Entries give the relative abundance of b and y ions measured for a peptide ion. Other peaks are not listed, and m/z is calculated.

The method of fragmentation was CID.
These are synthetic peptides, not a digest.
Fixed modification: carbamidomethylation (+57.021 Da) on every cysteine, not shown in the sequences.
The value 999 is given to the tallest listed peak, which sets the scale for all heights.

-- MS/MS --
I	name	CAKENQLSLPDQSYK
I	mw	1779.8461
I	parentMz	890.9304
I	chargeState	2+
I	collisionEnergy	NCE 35
Mass|rel. int.|Annotation
310.176|24|y2
360.170|24|b3
397.208|47|y3
489.213|71|b4
525.267|188|y4
603.255|47|b5
640.294|47|y5
711.349|12|y12 2+
731.314|47|b6
737.346|999|y6
775.396|294|y13 2+
810.915|59|y14 2+
817.878|35|b14 2+
844.398|165|b7
850.430|235|y7
931.430|94|b8
937.463|364|y8
1044.514|435|b9
1050.547|200|y9
1178.605|82|y10
1256.594|212|b11
1292.648|165|y11
1384.653|47|b12
1421.691|106|y12
1471.685|24|b13
1549.786|12|y13
1634.748|12|b14

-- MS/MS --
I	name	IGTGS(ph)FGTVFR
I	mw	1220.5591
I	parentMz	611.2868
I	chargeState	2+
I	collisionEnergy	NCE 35
Mass|rel. int.|Annotation
175.119|60|y1
272.160|80|b3
322.187|240|y2
329.182|60|b4
363.700|20|y6 2+
421.256|170|y3
447.199|60|y7 2+
475.710|340|y8 2+
496.180|180|b5
522.303|230|y4
526.234|400|y9 2+
554.745|999|y10 2+
579.325|959|y5
643.249|40|b6
700.270|20|b7
726.393|240|y6
801.318|10|b8
893.392|90|y7
900.386|30|b9
950.413|90|y8
1047.455|150|b10
1051.461|50|y9
1108.482|20|y10

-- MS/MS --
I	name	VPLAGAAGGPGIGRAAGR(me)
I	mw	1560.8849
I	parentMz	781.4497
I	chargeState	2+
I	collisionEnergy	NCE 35
Mass|rel. int.|Annotation
246.156|30|y2
310.213|100|b3
317.193|50|y3
381.250|130|b4
388.230|210|y4
434.759|40|y9 2+
438.271|100|b5
463.270|150|y10 2+
491.781|180|y11 2+
509.308|190|b6
527.299|460|y12 2+
544.331|50|y5
562.818|170|y13 2+
580.345|200|b7
587.838|50|b14 2+
591.329|310|y14 2+
601.353|140|y6
623.357|100|b15 2+
626.847|490|y15 2+
637.367|150|b8
658.875|200|b16 2+
683.389|539|y16 2+
687.386|120|b17 2+
694.388|280|b9
714.437|160|y7
731.916|999|y17 2+
771.458|150|y8
791.441|10|b10
848.462|60|b11
868.511|200|y9
925.533|170|y10
961.547|200|b12
982.554|320|y11
1018.568|40|b13
1053.591|200|y12
1124.628|40|y13
1174.669|230|b14
1181.650|190|y14
1245.706|80|b15
1252.687|110|y15
1316.743|140|b16
1365.771|70|y16
1373.765|440|b17

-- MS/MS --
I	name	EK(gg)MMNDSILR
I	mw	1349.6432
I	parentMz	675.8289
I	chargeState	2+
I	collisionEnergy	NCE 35
Mass|rel. int.|Annotation
288.203|270|y2
359.198|10|y6 2+
372.188|140|b2
401.287|110|y3
432.173|10|b6 2+
488.319|460|y4
503.228|110|b3
588.773|10|b9 2+
603.346|320|y5
611.308|80|y9 2+
634.269|60|b4
717.389|549|y6
748.312|20|b5
848.429|629|y7
863.339|70|b6
979.470|999|y8
1063.455|30|b8
1176.539|60|b9

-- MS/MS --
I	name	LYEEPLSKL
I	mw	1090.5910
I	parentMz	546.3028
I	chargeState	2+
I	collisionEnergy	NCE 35
Mass|rel. int.|Annotation
260.197|50|y2
277.155|360|b2
279.186|20|y5 2+
347.229|70|y3
406.197|110|b3
408.229|10|y7 2+
460.313|10|y4
480.755|160|b8 2+
489.761|110|y8 2+
535.240|220|b4
557.366|320|y5
632.293|10|b5
686.408|260|y6
745.377|100|b6
815.451|999|y7
832.409|150|b7
960.504|90|b8
978.514|80|y8

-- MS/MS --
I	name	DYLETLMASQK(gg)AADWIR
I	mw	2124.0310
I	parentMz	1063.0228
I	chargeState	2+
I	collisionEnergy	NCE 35
Mass|rel. int.|Annotation
392.182|50|b3
474.282|480|y3
521.224|50|b4
589.309|390|y4
622.272|70|b5
630.328|30|y10 2+
660.346|470|y5
695.848|30|y11 2+
697.835|10|b11 2+
731.383|599|y6
733.353|30|b12 2+
735.356|190|b6
752.390|30|y12 2+
768.872|20|b13 2+
802.914|180|y13 2+
826.385|10|b14 2+
866.396|160|b7
867.436|150|y14 2+
919.425|290|b15 2+
923.978|130|y15 2+
937.434|250|b8
973.521|549|y7
975.967|40|b16 2+
1005.509|80|y16 2+
1024.466|90|b9
1101.580|280|y8
1152.524|40|b10
1188.612|999|y9
1259.649|909|y10
1390.690|789|y11
1394.662|110|b11
1465.699|80|b12
1503.774|150|y12
1536.736|140|b13
1604.821|130|y13
1651.763|230|b14
1733.864|40|y14
1837.843|50|b15
1950.927|150|b16

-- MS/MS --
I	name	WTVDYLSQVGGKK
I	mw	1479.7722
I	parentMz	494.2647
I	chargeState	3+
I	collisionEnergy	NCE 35
Mass|rel. int.|Annotation
147.113|10|y1
244.663|20|y5 2+
288.134|110|b2
308.692|20|y6 2+
332.229|20|y3
352.208|180|y7 2+
387.203|10|b3
389.251|170|y4
408.751|200|y8 2+
488.319|879|y5
490.282|30|y9 2+
502.230|20|b4
547.796|250|y10 2+
597.330|799|y11 2+
616.378|60|y6
647.854|999|y12 2+
665.293|30|b5
667.841|470|b12 2+
703.410|130|y7
778.377|10|b6
993.468|10|b8

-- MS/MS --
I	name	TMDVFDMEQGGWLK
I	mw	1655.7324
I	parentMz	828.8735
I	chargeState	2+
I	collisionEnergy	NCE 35
Mass|rel. int.|Annotation
260.197|50|y2
348.122|220|b3
446.276|110|y3
447.191|180|b4
503.298|90|y4
560.319|350|y5
594.259|140|b5
605.782|40|y10 2+
655.316|10|y11 2+
688.378|260|y6
709.286|130|b6
712.829|80|y12 2+
778.350|20|y13 2+
817.420|300|y7
840.327|50|b7
948.461|300|y8
969.369|110|b8
1063.488|729|y9
1097.428|150|b9
1154.449|60|b10
1210.556|999|y10
1211.471|340|b11
1309.625|140|y11
1397.550|170|b12
1424.651|320|y12
1510.634|200|b13

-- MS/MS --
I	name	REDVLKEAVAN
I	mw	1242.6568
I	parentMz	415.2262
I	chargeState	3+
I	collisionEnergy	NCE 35
Mass|rel. int.|Annotation
133.061|90|y1
204.098|80|y2
286.151|10|b2
303.166|20|y3
307.169|20|b5 2+
371.216|70|b6 2+
372.716|20|y7 2+
401.178|40|b3
471.256|70|b8 2+
500.246|70|b4
503.246|10|y5
520.790|300|b9 2+
556.309|999|b10 2+
613.330|100|b5
631.341|20|y6

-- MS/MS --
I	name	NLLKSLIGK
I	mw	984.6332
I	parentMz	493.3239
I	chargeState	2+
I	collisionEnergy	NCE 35
Mass|rel. int.|Annotation
147.113|12|y1
204.134|158|y2
228.134|231|b2
317.218|73|y3
323.218|61|y6 2+
341.218|280|b3
379.760|134|y7 2+
430.302|49|y4
436.302|244|y8 2+
517.334|426|y5
556.345|37|b5
645.429|646|y6
669.429|49|b6
758.513|999|y7
782.513|110|b7
839.535|37|b8

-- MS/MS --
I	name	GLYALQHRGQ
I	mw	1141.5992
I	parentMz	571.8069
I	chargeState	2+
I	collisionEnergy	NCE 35
Mass|rel. int.|Annotation
171.113|16|b2
204.098|33|y2
313.162|65|y5 2+
334.176|262|b3
360.199|279|y3
369.704|147|y6 2+
392.211|49|b7 2+
405.213|524|b4
470.262|344|b8 2+
486.754|999|y8 2+
497.258|884|y4
498.772|688|b9 2+
518.297|311|b5
543.296|328|y9 2+
625.316|655|y5
646.356|82|b6
738.401|491|y6
783.415|688|b7
809.438|311|y7
939.516|49|b8
972.501|82|y8
996.537|197|b9

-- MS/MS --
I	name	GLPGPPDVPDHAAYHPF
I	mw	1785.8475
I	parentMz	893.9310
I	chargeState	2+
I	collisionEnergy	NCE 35
Mass|rel. int.|Annotation
263.139|30|y2
400.198|40|y3
422.240|10|b5
519.293|10|b6
527.741|10|y9 2+
563.261|30|y4
577.285|20|b12 2+
634.298|90|y5
683.315|10|y12 2+
694.336|40|b14 2+
705.336|60|y6
731.841|430|y13 2+
733.388|100|b8
760.352|60|y14 2+
762.865|959|b15 2+
808.878|999|y15 2+
811.392|60|b16 2+
830.441|30|b9
842.394|110|y7
865.420|30|y16 2+
945.468|40|b10
957.421|10|y8
1054.474|330|y9
1082.526|40|b11
1153.542|200|y10
1224.601|30|b13
1268.569|10|y11
1365.622|50|y12
1387.664|130|b14
1462.675|50|y13
1519.696|30|y14
1524.723|120|b15

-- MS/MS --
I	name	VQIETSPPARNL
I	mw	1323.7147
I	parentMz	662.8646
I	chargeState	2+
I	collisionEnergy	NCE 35
Mass|rel. int.|Annotation
228.134|221|b2
246.145|58|y2
334.198|35|y6 2+
341.218|93|b3
402.246|105|y3
428.238|46|y8 2+
470.261|186|b4
473.283|70|y4
492.759|58|y9 2+
540.296|314|b10 2+
549.301|244|y10 2+
570.336|383|y5
571.309|186|b5
597.317|999|b11 2+
613.330|488|y11 2+
667.389|581|y6
754.421|430|y7
755.393|221|b7
852.446|93|b8
855.468|465|y8
923.483|128|b9
984.511|383|y9
1079.584|186|b10
1097.595|453|y10
1193.627|23|b11